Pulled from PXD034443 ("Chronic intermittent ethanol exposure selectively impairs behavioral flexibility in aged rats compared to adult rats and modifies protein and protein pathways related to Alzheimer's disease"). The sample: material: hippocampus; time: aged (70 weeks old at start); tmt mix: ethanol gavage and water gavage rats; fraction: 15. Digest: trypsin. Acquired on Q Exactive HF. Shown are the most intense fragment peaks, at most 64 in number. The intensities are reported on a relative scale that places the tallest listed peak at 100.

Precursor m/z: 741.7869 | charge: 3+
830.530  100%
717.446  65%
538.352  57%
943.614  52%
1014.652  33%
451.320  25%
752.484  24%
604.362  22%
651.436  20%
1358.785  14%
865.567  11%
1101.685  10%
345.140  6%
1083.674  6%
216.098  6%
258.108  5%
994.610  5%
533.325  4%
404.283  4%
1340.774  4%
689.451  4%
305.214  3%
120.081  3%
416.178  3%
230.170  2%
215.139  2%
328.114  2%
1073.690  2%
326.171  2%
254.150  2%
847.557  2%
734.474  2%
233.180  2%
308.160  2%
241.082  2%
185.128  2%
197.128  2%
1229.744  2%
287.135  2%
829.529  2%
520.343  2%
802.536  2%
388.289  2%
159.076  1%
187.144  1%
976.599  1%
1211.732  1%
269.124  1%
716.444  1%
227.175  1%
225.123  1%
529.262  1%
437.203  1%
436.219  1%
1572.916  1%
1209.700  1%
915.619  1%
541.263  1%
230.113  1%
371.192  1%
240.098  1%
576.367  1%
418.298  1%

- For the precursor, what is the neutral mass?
  Result 2222.339 Da; calc: (m/z − 1.00728) × 3.

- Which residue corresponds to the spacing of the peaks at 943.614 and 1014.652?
  The residue matching the gap of 71.038 is alanine (A), residue mass 71.037.

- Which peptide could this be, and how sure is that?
  [TMTpro]-VEAILLASQELTLSK[TMTpro], probability 99%

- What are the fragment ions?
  {"internal-AS": 159.076, "internal-AI": 185.128, "internal-LT-CO": 187.144, "internal-LT-H2O": 197.128, "internal-LT": 215.139, "internal-SQ": 216.098, "internal-IL": 227.175, "internal-QE-CO": 230.113, "internal-QE-H2O": 240.098, "internal-QE": 258.108, "internal-ASQ-H2O": 269.124, "internal-ASQ": 287.135, "whole tag": 305.214, "internal-SQE": 345.140, "internal-QEL": 371.192, "b1": 404.283, "internal-ASQE": 416.178, "y1": 451.320, "y2-H2O": 520.343, "b2": 533.325, "y2": 538.352, "a3": 576.367, "b3": 604.362, "y3": 651.436, "a4": 689.451, "b4": 717.446, "y4-H2O": 734.474, "y4": 752.484, "a5": 802.536, "b5": 830.530, "y5-H2O": 847.557, "y5": 865.567, "a6": 915.619, "b6": 943.614, "y6-H2O": 976.599, "y6": 994.610, "b7": 1014.652, "a8": 1073.690, "b8-H2O": 1083.674, "b8": 1101.685, "y8": 1209.700, "b9-H2O": 1211.732, "b9": 1229.744, "b10-H2O": 1340.774, "b10": 1358.785, "b12": 1572.916}

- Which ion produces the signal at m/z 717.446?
  m/z 717.446: b4, the first 4 residues (VEAI), charge 1+.

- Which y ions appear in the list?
  y1, y2, y3, y4, y5, y6 and y8.

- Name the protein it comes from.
  Dishevelled associated activator of morphogenesis 2 (Daam2, A0A0G2K988), residues 827 to 841; it is shared, with other genes numbering 1.

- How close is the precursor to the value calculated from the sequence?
  The m/z should be 741.7867 in theory, so the error is +0.3 ppm.